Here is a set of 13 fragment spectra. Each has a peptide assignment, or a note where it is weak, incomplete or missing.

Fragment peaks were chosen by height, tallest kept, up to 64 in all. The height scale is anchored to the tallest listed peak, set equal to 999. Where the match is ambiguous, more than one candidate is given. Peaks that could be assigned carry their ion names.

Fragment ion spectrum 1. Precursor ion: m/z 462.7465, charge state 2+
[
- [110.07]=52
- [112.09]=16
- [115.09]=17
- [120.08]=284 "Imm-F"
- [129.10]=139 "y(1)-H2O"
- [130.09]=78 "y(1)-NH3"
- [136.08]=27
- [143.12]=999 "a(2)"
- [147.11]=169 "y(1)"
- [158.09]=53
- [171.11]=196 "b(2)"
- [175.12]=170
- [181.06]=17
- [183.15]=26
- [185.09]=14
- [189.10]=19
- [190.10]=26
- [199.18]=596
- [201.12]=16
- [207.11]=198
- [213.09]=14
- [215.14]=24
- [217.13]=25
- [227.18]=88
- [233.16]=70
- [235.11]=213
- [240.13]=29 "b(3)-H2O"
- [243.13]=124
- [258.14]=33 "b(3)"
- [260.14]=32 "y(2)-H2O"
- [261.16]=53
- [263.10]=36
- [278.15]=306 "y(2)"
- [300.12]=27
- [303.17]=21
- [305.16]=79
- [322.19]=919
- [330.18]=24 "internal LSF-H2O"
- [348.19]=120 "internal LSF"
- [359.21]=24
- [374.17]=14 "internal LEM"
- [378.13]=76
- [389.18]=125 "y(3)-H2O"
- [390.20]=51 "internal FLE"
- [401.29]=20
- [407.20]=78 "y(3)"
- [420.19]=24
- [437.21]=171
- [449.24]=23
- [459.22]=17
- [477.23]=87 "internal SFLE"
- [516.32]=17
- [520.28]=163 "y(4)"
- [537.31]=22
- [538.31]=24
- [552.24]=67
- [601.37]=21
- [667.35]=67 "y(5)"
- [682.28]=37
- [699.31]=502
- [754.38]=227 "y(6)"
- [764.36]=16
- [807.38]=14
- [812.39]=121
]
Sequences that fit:
1) GLSFLEMK	0.99

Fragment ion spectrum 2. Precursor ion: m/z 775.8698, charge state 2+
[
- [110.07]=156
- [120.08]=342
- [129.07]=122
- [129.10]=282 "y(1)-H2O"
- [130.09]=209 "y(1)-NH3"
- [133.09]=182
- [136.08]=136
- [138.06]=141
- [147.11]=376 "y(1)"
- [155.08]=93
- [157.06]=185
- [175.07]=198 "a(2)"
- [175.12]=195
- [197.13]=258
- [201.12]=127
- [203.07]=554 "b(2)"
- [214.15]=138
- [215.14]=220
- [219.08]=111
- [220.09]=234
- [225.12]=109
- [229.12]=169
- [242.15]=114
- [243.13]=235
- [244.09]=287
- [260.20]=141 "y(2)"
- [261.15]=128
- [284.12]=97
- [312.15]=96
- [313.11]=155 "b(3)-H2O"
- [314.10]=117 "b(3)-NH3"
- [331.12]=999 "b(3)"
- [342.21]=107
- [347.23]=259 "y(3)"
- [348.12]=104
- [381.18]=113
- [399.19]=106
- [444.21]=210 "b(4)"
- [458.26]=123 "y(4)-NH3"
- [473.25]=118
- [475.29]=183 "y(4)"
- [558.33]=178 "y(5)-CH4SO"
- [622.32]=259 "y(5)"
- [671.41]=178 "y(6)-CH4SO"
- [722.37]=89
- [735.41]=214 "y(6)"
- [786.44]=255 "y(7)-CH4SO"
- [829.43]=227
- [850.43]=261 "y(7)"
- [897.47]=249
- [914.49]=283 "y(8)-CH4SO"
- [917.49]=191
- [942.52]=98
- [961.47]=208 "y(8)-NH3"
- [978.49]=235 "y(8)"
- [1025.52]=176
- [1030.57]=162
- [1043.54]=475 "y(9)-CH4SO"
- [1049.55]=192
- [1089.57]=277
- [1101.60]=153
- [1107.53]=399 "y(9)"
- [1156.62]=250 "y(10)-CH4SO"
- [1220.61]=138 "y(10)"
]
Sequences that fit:
1) SDQLEQDLM[+15.9949]QSLK	0.50
2) SDQLEQDIM[+15.9949]QSLK	0.50
The I/L forms fit the peaks equally well.

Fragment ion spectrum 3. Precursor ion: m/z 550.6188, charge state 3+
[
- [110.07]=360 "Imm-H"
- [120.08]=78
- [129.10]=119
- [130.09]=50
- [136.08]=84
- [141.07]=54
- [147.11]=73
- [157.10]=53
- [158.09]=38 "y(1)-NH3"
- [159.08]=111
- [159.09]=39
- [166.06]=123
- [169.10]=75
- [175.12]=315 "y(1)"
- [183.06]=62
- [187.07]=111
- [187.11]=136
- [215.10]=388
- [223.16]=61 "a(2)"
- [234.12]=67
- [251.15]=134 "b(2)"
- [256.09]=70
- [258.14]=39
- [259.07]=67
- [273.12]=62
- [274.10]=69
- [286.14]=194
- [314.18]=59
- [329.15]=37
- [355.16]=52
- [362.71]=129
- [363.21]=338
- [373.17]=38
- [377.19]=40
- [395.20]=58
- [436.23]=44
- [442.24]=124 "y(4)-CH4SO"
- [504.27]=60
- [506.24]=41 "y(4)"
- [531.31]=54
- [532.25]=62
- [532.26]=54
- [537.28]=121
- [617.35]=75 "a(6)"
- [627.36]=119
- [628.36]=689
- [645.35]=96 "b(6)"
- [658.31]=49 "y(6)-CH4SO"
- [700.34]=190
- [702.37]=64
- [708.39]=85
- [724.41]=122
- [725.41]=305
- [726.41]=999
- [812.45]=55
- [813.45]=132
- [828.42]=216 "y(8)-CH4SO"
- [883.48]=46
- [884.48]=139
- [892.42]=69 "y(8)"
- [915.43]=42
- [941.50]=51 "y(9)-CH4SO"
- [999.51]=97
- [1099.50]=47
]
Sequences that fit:
1) IHGVTHIGLTDM[+15.9949]PSR	0.90

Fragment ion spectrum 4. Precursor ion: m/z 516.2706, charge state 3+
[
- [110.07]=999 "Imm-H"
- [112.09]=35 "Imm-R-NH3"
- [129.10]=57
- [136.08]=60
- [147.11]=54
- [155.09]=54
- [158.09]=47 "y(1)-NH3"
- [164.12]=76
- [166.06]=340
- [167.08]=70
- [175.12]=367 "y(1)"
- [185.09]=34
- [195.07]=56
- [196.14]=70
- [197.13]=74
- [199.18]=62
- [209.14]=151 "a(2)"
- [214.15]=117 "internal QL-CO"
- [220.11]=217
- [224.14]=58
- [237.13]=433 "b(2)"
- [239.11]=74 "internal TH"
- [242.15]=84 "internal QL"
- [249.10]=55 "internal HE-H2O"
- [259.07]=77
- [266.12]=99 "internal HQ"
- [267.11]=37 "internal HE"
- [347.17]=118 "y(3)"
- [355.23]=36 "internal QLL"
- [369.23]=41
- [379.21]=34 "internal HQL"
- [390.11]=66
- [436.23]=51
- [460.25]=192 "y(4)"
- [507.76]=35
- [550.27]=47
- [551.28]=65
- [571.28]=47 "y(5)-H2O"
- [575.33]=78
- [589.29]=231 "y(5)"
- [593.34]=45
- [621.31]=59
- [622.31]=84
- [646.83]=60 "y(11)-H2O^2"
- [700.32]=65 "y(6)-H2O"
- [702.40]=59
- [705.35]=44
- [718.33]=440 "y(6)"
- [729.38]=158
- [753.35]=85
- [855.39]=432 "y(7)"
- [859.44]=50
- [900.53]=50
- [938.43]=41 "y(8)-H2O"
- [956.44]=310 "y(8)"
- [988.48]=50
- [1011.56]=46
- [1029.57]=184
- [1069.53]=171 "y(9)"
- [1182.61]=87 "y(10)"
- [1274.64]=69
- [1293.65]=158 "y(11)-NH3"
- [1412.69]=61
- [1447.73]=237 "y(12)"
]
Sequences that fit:
1) VHQLLTHEELGDR	0.99

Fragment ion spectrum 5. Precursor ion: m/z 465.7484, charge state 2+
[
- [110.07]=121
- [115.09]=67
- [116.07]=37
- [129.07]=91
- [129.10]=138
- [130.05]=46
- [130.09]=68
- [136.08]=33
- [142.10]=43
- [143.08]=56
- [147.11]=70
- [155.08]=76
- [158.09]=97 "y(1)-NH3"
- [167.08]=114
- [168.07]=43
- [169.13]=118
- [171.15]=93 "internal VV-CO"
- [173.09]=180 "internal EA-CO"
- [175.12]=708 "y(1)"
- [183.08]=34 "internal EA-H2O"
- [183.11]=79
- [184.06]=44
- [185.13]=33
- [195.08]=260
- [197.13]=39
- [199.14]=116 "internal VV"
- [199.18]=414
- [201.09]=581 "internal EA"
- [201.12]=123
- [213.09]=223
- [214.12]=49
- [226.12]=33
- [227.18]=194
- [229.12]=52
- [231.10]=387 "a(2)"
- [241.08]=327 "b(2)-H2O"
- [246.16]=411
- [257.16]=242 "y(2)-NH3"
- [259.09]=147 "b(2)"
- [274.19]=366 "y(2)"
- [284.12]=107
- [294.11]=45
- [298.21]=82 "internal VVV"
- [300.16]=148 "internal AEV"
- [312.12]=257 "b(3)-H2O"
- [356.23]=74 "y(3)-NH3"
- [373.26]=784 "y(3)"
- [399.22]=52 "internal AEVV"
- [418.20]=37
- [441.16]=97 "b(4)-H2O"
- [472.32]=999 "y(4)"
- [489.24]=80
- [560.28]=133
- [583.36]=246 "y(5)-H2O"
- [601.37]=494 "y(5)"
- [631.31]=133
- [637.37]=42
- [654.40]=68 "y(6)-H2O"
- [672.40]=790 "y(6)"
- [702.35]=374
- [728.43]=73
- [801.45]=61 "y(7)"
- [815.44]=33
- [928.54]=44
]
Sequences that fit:
1) EEAEVVVR	0.99

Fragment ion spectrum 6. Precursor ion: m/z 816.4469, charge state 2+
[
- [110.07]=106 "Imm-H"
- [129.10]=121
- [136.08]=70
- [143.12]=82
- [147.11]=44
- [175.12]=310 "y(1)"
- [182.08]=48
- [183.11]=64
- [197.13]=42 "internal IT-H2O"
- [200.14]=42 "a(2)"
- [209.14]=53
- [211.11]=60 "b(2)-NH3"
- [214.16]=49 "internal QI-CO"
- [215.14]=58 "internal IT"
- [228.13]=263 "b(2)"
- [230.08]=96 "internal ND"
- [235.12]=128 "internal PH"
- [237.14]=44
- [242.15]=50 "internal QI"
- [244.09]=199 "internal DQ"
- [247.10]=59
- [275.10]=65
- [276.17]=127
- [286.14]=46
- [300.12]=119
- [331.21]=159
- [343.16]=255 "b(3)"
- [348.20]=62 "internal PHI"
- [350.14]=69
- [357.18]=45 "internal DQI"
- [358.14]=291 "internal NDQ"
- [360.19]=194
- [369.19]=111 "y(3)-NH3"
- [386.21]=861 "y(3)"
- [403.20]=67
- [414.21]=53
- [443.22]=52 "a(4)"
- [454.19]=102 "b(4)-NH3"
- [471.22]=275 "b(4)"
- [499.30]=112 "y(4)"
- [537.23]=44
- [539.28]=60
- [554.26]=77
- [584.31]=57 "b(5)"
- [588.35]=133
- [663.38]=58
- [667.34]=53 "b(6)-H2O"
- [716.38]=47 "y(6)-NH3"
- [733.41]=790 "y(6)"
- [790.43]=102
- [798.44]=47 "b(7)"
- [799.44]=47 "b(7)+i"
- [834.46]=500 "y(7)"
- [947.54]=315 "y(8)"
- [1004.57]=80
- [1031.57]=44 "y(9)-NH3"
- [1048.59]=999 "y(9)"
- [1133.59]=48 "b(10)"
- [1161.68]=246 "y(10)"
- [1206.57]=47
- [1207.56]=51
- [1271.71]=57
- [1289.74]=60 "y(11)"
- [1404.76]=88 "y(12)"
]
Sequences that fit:
1) INDQITITPHIPNR	0.99

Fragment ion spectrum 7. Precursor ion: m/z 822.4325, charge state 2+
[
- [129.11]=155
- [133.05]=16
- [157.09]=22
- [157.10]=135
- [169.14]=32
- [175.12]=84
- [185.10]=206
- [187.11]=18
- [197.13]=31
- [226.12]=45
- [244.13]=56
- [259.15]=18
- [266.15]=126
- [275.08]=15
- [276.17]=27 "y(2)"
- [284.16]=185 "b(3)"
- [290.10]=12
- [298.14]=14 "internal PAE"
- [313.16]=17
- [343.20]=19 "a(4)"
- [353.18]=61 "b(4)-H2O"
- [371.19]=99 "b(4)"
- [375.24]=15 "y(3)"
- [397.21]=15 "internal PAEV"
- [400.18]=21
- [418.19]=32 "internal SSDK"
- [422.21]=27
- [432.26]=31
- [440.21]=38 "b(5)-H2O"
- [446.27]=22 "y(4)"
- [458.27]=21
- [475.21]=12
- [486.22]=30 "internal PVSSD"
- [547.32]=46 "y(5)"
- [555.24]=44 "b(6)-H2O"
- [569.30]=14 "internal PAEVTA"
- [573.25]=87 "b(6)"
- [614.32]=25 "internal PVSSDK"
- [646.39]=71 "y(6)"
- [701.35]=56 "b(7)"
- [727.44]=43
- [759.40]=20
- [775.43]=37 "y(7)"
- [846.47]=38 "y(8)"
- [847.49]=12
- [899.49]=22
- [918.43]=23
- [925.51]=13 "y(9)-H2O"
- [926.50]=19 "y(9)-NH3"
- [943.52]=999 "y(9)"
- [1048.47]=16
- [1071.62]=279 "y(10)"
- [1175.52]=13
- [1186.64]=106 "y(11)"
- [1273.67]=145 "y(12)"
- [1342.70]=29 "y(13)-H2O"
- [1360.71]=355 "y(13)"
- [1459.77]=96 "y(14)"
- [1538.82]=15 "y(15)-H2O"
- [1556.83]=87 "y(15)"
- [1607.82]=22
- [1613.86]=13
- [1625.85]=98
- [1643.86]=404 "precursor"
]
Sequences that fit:
1) SPVSSDKPAEVTAVTR	0.99

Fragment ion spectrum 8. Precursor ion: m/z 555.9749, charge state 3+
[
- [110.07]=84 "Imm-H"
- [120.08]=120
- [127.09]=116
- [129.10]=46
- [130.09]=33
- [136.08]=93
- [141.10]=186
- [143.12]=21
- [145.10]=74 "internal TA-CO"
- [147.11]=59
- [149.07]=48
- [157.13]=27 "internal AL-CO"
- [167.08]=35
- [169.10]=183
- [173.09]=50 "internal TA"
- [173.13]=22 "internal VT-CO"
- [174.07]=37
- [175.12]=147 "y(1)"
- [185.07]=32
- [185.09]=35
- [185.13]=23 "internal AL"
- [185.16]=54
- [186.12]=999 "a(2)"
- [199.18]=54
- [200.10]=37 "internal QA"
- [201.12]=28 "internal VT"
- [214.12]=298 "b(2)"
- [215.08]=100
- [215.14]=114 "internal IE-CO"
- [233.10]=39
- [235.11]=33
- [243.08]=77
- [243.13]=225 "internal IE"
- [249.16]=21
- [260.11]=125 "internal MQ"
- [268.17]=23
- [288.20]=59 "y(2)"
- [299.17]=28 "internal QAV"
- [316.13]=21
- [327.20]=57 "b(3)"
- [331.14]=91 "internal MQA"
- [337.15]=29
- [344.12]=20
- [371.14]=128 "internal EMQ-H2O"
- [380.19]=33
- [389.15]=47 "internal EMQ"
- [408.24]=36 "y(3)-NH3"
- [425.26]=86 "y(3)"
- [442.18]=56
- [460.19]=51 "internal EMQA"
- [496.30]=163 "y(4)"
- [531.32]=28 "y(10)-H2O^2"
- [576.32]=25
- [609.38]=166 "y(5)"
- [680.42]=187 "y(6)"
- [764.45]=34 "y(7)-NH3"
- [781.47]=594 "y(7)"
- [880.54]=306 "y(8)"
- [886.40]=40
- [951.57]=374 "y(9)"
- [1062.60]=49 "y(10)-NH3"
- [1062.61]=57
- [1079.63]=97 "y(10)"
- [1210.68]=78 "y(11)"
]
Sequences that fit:
1) NVIEMQAVTALAHLR	0.99

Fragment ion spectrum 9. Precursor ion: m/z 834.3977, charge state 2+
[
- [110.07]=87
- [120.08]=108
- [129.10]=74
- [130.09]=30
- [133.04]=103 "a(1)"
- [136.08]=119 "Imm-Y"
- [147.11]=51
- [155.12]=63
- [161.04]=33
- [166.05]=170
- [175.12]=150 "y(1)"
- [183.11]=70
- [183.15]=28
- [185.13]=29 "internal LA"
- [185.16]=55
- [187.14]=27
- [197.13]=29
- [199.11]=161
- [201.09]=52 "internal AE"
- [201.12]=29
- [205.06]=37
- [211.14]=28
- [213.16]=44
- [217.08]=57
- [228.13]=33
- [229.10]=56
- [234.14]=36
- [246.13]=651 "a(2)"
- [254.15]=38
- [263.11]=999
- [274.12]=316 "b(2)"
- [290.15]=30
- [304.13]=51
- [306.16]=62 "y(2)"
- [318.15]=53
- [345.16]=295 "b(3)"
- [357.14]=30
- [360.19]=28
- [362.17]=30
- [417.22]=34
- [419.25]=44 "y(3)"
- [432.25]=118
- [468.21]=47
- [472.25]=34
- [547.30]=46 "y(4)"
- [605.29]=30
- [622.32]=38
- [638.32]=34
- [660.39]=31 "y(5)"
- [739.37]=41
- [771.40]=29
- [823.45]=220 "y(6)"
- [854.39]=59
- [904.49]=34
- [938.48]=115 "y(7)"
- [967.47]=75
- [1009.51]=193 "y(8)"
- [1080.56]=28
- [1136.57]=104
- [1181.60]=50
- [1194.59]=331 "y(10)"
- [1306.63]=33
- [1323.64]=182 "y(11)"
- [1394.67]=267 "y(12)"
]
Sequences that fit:
1) C[+57.0215]LAEGQADYLQIMR	0.99

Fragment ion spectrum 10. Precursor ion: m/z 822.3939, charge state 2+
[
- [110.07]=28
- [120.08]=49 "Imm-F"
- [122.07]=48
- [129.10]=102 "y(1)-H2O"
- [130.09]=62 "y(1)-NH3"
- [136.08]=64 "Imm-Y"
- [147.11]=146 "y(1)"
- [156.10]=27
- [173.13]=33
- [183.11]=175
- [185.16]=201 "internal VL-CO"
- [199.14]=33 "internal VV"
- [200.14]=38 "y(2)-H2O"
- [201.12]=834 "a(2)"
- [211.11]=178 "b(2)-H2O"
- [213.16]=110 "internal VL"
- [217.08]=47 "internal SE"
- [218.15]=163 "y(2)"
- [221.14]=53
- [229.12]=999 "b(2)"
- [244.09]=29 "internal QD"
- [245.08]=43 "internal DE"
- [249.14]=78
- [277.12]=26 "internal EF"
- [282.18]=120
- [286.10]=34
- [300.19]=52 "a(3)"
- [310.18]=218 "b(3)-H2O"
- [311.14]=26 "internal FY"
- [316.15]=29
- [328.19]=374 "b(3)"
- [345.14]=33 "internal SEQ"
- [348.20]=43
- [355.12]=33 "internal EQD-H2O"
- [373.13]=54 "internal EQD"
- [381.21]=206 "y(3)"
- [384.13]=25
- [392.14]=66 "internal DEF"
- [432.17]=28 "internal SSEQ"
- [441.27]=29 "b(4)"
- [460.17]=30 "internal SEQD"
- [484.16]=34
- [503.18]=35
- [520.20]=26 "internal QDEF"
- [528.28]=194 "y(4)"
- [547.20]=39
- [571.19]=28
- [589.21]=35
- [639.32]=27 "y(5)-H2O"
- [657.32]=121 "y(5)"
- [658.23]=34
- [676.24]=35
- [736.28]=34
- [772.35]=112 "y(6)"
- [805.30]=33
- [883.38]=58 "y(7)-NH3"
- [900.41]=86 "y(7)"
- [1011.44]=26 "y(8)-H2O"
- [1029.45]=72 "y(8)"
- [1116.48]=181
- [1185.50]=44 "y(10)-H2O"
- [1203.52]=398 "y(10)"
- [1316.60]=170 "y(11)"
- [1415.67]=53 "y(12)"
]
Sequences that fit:
1) EVVLSSEQDEFYAK	0.99

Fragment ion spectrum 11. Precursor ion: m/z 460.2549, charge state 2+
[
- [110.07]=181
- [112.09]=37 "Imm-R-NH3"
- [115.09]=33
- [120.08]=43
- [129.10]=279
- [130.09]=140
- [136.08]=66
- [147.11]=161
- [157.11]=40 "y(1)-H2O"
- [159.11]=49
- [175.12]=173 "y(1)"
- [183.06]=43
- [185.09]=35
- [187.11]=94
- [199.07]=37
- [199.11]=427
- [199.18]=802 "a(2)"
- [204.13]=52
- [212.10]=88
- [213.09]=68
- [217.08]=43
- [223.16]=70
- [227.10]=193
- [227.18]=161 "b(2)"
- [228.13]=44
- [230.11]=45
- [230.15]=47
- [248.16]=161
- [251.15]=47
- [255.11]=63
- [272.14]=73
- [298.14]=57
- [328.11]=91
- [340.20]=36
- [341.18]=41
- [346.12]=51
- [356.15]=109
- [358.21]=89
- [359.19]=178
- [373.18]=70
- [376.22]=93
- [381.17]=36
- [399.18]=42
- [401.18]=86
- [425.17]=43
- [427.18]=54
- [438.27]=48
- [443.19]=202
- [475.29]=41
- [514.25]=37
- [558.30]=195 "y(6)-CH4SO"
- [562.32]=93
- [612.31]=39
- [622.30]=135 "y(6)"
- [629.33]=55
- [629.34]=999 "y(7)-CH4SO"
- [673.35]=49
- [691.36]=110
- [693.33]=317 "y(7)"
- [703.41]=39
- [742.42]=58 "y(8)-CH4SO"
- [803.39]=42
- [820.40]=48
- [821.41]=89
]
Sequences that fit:
1) LIAGGM[+15.9949]VSR	0.90

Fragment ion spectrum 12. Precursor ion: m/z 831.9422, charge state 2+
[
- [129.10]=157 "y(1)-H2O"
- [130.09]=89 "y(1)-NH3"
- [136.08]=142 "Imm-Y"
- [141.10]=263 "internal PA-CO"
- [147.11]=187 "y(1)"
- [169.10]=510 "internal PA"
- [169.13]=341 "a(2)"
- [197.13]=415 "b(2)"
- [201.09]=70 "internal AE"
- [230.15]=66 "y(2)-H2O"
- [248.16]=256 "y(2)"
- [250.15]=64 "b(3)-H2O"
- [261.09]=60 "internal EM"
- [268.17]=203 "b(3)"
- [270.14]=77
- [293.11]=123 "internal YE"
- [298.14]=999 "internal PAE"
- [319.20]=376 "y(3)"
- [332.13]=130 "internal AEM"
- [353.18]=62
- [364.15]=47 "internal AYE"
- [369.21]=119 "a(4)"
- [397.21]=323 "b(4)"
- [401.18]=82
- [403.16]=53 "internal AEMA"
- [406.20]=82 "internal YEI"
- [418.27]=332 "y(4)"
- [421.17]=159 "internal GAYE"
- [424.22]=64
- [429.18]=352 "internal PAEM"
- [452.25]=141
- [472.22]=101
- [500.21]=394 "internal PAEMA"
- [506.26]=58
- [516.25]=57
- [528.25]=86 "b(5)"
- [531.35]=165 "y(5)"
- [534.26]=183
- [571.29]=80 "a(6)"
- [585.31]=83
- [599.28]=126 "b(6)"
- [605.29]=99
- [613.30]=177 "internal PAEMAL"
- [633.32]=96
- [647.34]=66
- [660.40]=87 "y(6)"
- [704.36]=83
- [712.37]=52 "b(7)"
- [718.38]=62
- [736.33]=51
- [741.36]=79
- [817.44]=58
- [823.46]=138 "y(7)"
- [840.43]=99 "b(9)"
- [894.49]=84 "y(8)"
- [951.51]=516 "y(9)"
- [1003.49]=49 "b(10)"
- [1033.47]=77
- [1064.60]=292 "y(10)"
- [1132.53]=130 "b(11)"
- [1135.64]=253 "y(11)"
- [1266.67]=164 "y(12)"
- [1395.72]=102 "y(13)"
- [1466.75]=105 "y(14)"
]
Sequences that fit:
1) VPAEMALGAYEIVATK	0.99

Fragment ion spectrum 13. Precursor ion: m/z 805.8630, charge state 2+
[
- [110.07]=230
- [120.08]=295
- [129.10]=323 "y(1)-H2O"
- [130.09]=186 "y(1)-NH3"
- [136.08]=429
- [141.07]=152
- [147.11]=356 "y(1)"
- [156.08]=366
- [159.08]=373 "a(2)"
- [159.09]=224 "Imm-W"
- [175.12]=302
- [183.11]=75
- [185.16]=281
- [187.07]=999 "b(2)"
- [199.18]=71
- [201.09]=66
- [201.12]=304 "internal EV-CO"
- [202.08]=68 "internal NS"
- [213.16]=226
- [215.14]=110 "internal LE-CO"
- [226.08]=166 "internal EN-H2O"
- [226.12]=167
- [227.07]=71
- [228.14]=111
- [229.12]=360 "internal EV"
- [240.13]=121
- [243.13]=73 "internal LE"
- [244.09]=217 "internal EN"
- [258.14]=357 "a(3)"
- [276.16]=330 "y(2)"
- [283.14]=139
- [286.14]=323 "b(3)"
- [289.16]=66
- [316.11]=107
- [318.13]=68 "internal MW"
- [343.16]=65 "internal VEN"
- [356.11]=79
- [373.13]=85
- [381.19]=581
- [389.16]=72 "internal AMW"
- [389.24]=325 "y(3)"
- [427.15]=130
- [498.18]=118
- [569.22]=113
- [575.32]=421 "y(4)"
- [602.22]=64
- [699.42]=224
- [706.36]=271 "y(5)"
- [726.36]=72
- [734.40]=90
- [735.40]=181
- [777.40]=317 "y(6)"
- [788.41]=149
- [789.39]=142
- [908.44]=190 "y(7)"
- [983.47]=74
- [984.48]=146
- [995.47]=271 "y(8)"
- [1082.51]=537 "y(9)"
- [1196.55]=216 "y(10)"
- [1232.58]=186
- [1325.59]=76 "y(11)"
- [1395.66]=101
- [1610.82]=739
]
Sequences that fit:
1) GEVENSSMAMWLEK	0.99

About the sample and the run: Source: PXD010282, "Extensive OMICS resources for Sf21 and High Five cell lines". Species listed for the study: Spodoptera frugiperda and Trichoplusia ni. Digest: trypsin. These are deconvoluted peaks, so an ion of higher charge, the precursor included, can appear at its 1+ m/z.